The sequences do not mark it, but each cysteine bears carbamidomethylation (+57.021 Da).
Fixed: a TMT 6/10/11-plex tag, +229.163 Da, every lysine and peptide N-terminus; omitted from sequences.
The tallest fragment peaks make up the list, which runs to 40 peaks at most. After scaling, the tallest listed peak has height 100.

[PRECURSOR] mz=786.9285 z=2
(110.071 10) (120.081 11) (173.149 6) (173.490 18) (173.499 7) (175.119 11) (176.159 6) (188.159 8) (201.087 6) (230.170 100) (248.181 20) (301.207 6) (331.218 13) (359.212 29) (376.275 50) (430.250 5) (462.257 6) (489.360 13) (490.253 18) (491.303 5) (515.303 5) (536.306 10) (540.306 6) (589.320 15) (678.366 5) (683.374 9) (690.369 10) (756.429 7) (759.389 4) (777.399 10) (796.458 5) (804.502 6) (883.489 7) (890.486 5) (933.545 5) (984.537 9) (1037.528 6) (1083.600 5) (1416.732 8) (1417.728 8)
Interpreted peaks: y(1) +K (376.275), y(2) +C (536.306), y(3) +F (683.374), y(4) +L (796.458), y(5) +S (883.489), y(6) +T (984.537), y(7) +V (1083.600), b(1) +E (359.212), b(2) +M (490.253), b(3) +V (589.320), b(4) +T (690.369), b(5) +S (777.399), b(6) +L (890.486), b(5)-18 (759.389), a(1) (331.218), a(2) (462.257), imm F (120.081), whole tag (230.170)
Proposed peptides:
  EMVTSLFCK: 99%
Modifications: only the fixed ones | Formula: C64[13C]8H119N13[15N]2O19S2 | Explained intensity: 64% | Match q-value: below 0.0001

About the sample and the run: In terms of species, the sample is from Sus scrofa domesticus. Experimental condition: strain: Large White; material: myocardial tissue. Digested with trypsin. Peptides were fragmented with HCD and the spectra were recorded on Orbitrap Fusion.